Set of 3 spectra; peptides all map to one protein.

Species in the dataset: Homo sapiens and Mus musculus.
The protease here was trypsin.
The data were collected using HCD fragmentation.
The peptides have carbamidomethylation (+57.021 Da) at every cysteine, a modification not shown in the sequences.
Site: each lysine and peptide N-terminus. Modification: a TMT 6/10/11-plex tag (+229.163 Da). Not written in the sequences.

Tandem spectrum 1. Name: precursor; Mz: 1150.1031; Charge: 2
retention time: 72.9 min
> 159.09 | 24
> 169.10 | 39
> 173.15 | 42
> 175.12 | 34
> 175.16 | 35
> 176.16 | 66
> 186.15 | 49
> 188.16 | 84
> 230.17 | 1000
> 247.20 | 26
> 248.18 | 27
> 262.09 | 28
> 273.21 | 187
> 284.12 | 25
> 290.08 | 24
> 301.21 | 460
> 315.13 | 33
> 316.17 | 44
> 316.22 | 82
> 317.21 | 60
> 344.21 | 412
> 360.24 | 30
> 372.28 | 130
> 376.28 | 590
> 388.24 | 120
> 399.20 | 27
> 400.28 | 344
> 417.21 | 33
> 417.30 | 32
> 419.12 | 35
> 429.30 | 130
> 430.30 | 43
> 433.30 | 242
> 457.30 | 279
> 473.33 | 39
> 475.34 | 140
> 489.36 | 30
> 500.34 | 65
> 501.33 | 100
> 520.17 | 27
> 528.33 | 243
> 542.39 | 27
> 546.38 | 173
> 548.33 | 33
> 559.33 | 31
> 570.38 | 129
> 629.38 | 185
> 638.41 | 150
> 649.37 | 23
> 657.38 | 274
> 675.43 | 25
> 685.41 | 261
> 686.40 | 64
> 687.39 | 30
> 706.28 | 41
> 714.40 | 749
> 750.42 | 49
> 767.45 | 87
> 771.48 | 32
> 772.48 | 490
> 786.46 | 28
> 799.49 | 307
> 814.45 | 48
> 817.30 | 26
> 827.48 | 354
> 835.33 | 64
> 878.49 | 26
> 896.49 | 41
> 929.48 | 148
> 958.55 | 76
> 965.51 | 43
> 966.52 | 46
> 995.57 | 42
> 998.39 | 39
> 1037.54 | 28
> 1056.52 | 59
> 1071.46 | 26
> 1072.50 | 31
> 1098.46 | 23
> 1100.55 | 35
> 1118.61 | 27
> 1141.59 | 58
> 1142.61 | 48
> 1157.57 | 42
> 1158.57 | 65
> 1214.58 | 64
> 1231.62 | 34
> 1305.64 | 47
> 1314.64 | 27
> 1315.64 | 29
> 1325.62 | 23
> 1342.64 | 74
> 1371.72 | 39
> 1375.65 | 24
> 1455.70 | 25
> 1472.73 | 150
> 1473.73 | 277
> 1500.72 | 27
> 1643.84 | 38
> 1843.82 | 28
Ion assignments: 376.28 = y1+ +K | 475.34 = y2+ +V | 638.41 = y3+ +Y | 767.45 = y4+ +E | 896.49 = y5+ +E | 1056.52 = y6+ +C | 1157.57 = y7+ +T | 1472.73 = y10+ +PAF | 301.21 = b1+ +A | 400.28 = b2+ +V | 528.33 = b3+ +Q | 657.38 = b4+ +E | 714.40 = b5+ +G | 827.48 = b6+ +I | 995.57 = b8+ +PA | 750.42 = y4-NH3+ | 1455.70 = y10-NH3+ | 273.21 = a1+ | 372.28 = a2+ | 500.34 = a3+ | 629.38 = a4+ | 686.40 = a5+ | 799.49 = a6+ | 1141.59 = precursor-NH3++ | 315.13 = int(QEG) | 316.17 = int(PAF) | 417.21 = int(PAFT) | 419.12 = int(CEE) | 520.17 = int(TCEE) | 706.28 = int(PAFTCE) | 230.17 = intact tag
Interpretation: AVQEGIPAFTCEEYVK
Probability correct: 99%
Could also be: nothing close
Apparently also in the isolation window: NLIDEDGNNQWPEGLK (2+, m/z 1150.60): 457.30 = b2+ | 489.36 = y2+ | 546.38 = y3+ | 570.38 = b3+ | 685.41 = b4+ | 772.48 = y5+ | 814.45 = b5+ | 929.48 = b6+ | 958.55 = y6+ | 1100.55 = b8+ | 1214.58 = b9+ | 1342.64 = b10+ | 1371.72 = y10+

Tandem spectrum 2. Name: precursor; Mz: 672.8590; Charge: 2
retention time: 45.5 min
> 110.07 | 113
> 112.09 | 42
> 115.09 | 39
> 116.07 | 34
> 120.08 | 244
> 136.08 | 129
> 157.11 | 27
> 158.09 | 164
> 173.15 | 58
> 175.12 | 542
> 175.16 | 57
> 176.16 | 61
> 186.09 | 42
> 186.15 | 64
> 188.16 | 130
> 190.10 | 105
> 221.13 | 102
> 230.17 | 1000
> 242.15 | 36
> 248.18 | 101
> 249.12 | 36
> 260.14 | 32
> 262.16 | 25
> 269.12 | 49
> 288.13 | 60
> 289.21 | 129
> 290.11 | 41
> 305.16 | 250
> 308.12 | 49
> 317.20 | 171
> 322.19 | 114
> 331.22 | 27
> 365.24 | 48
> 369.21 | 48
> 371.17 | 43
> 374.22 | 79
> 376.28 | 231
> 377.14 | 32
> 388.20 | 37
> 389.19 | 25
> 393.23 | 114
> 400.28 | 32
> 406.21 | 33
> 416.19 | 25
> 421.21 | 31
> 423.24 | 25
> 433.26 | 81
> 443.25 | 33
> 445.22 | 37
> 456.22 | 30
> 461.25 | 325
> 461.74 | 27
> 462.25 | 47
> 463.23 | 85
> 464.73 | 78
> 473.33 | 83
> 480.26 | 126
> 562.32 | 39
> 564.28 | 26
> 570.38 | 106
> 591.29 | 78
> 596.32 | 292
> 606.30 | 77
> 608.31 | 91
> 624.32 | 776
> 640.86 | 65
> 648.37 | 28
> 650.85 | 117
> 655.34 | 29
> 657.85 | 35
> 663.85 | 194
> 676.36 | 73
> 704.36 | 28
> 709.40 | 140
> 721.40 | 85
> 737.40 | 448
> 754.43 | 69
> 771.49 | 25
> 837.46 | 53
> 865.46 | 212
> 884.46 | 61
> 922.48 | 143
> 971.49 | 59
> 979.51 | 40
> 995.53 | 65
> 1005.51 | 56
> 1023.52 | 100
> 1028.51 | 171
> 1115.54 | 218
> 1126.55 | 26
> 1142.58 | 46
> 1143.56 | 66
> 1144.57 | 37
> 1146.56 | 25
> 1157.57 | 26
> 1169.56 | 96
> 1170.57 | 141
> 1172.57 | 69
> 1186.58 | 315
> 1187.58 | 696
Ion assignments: 175.12 = y1+ +R | 322.19 = y2+ +F | 423.24 = y3+ +T | 480.26 = y4+ +G | 608.31 = y5+ +Q | 721.40 = y6+ +L | 884.46 = y7+ +Y | 971.49 = y8+ +S | 1028.51 = y9+ +G | 317.20 = b1+ +S | 374.22 = b2+ +G | 461.25 = b3+ +S | 624.32 = b4+ +Y | 737.40 = b5+ +L | 865.46 = b6+ +Q | 922.48 = b7+ +G | 1023.52 = b8+ +T | 157.11 = y1-H2O+ | 158.09 = y1-NH3+ | 305.16 = y2-NH3+ | 406.21 = y3-NH3+ | 462.25 = y4-H2O+ | 463.23 = y4-NH3+ | 591.29 = y5-NH3+ | 443.25 = b3-H2O+ | 606.30 = b4-H2O+ | 289.21 = a1+ | 433.26 = a3+ | 596.32 = a4+ | 709.40 = a5+ | 663.85 = precursor-H2O++ | 186.09 = int(QG) | 221.13 = int(TF-CO) | 242.15 = int(LQ) | 249.12 = int(TF) | 290.11 = int(GSY-H2O) | 308.12 = int(GSY) | 421.21 = int(GSYL) | 112.09 = imm. R-NH3 | 120.08 = imm. F | 136.08 = imm. Y | 230.17 = intact tag
Interpretation: SGSYLQGTFR
Probability correct: 99%
Could also be: nothing close

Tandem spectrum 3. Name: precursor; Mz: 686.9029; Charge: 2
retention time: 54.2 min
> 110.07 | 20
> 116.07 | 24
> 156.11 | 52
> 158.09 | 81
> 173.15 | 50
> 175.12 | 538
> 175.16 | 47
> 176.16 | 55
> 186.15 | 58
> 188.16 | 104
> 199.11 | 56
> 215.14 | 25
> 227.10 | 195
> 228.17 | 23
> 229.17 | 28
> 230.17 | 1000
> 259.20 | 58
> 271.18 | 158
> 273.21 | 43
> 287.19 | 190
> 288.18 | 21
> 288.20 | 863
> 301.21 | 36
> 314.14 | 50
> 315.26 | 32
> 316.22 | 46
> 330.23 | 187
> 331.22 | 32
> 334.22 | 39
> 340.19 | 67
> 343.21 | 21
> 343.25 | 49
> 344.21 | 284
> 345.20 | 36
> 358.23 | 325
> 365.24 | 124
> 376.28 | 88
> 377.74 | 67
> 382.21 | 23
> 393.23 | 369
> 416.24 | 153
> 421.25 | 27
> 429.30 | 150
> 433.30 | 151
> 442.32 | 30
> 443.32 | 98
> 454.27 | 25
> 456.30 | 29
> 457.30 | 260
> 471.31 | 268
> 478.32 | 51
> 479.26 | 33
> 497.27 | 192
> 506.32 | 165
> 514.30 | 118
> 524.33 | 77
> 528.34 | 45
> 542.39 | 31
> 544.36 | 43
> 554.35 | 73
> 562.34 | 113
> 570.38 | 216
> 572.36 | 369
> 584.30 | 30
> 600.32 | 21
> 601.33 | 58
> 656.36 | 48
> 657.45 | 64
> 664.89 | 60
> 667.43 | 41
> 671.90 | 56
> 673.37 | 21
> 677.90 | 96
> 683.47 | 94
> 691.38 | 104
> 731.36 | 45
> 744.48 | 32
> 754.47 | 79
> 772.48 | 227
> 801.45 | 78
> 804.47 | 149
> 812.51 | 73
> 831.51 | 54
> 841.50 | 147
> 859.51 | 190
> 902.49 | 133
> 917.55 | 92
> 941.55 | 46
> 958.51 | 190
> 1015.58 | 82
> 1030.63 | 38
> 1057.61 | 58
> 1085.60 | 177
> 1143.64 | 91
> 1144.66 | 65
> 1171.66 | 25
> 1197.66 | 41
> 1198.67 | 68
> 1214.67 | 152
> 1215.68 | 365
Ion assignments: 175.12 = y1+ +R | 288.20 = y2+ +I | 514.30 = y4+ +PE | 601.33 = y5+ +S | 801.45 = y7+ +LS | 902.49 = y8+ +T | 1015.58 = y9+ +L | 287.19 = b1+ +G | 358.23 = b2+ +A | 471.31 = b3+ +L | 572.36 = b4+ +T | 772.48 = b6+ +LS | 859.51 = b7+ +S | 1085.60 = b9+ +PE | 158.09 = y1-NH3+ | 271.18 = y2-NH3+ | 497.27 = y4-NH3+ | 584.30 = y5-NH3+ | 554.35 = b4-H2O+ | 667.43 = b5-H2O+ | 754.47 = b6-H2O+ | 841.50 = b7-H2O+ | 259.20 = a1+ | 330.23 = a2+ | 443.32 = a3+ | 544.36 = a4+ | 744.48 = a6+ | 831.51 = a7+ | 1057.61 = a9+ | 677.90 = precursor-H2O++ | 199.11 = int(PE-CO) | 215.14 = int(LT) | 227.10 = int(PE) | 314.14 = int(SPE) | 340.19 = int(PEI) | 230.17 = intact tag
Interpretation: GALTLSSPEIR
Probability correct: 99%
Could also be: nothing close
Apparently also in the isolation window: NIILEEGK (2+, m/z 687.42): 376.28 = y1+ | 433.30 = y2+ | 457.30 = b2+ | 562.34 = y3+ | 570.38 = b3+ | 683.47 = b4+ | 691.38 = y4+ | 804.47 = y5+ | 812.51 = b5+ | 917.55 = y6+ | 941.55 = b6+ | 1030.63 = y7+

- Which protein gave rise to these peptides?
  Exosome complex exonuclease RRP44 (Dis3, Q9CSH3, Mus musculus).

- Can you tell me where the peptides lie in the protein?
  AVQEGIPAFTCEEYVK (184-199), SGSYLQGTFR (243-252), GALTLSSPEIR (628-638).

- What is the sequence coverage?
  The coverage comes to 37 of 958 residues, or 4%.